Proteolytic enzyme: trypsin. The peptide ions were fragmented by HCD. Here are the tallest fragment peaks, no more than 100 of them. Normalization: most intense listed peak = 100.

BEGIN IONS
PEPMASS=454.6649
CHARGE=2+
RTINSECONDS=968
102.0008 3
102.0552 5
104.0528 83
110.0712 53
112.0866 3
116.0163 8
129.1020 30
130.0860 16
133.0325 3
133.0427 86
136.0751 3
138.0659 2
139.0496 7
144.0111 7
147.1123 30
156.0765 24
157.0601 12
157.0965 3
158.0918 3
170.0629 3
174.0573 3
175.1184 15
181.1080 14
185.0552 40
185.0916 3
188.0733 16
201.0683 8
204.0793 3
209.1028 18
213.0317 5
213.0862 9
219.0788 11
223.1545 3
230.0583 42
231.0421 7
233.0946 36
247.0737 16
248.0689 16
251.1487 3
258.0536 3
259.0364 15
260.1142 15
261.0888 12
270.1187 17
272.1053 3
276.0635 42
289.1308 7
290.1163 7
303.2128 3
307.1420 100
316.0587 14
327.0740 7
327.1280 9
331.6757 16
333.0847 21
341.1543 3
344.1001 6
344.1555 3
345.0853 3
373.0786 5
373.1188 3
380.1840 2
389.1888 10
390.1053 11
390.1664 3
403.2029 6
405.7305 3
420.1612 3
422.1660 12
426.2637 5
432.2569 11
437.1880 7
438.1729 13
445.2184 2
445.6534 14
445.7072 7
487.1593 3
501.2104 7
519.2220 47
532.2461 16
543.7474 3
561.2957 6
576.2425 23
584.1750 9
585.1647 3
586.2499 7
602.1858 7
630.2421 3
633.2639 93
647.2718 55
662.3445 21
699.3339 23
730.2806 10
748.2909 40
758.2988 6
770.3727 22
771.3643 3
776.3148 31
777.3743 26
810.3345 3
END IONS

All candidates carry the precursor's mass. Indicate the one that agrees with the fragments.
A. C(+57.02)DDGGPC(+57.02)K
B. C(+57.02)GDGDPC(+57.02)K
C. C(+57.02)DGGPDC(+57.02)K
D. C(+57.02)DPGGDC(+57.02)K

(C)
The number of matched b and y ions is 6 for A, 9 for B, 13 for C and 9 for D.

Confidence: 0.99
Peak labels: y_1 (147.1123) | y_2 (307.1420) | y_3 (422.1660) | y_4 (519.2220) | y_4^2 (260.1142) | y_5 (576.2425) | y_6 (633.2639) | y_7 (748.2909) | b_2 (276.0635) | b_3 (333.0847) | b_4 (390.1053) | b_5 (487.1593) | b_6 (602.1858) | y_1-H2O (129.1020) | y_1-NH3 (130.0860) | y_2-H2O (289.1308) | y_2-NH3 (290.1163) | y_4-H2O (501.2104) | y_7-H2O (730.2806) | b_2-H2O (258.0536) | b_6-H2O (584.1750) | a_1 (133.0427) | a_2 (248.0689) | internal DGGP (327.1280) | internal PDC(+57.02) (373.1188)